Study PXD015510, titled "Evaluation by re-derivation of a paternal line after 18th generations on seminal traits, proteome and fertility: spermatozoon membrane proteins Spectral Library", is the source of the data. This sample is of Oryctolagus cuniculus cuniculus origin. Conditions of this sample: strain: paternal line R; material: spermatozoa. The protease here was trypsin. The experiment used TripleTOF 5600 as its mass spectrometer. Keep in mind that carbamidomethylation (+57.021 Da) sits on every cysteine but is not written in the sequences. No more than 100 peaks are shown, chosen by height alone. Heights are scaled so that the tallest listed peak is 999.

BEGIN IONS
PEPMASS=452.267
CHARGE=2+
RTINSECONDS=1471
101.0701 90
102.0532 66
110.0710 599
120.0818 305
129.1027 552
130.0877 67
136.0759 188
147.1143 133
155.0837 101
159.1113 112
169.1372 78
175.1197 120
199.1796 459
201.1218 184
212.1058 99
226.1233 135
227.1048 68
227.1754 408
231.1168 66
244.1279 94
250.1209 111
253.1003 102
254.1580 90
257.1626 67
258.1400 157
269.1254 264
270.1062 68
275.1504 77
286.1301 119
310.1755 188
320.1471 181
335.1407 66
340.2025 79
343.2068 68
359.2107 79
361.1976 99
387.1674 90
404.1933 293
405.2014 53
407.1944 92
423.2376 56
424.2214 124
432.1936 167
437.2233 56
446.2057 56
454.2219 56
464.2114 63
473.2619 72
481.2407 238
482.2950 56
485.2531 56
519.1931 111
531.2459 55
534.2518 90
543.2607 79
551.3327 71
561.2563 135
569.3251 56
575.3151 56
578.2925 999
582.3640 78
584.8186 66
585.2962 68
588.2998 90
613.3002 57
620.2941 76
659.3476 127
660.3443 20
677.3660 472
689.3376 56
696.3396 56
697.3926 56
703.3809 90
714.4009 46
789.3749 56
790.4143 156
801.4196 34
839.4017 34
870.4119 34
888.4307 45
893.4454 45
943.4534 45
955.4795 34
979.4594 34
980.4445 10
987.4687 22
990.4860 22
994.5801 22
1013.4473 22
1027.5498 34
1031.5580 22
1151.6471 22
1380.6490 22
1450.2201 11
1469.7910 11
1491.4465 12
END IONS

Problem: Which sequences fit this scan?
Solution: LLVPGNYK, 99%

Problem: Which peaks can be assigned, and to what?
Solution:
ion	m/z
y5	578.2925
y1-H2O	129.1027
y6	677.3660
a2	199.1796
b2	227.1754
PGN internal	269.1254
y4	481.2407
Y immonium	136.0759
y2	310.1755
y1	147.1143
y3	424.2214
y3-NH3	407.1944
y1-NH3	130.0877
y4-NH3	464.2114

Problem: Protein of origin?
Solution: Carboxypeptidase E (G1SUM6), residues 409 to 416; the same sequence is also encoded elsewhere (other genes: 2).

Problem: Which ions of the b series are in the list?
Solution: b2.

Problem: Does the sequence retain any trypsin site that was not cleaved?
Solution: Missed sites: 0.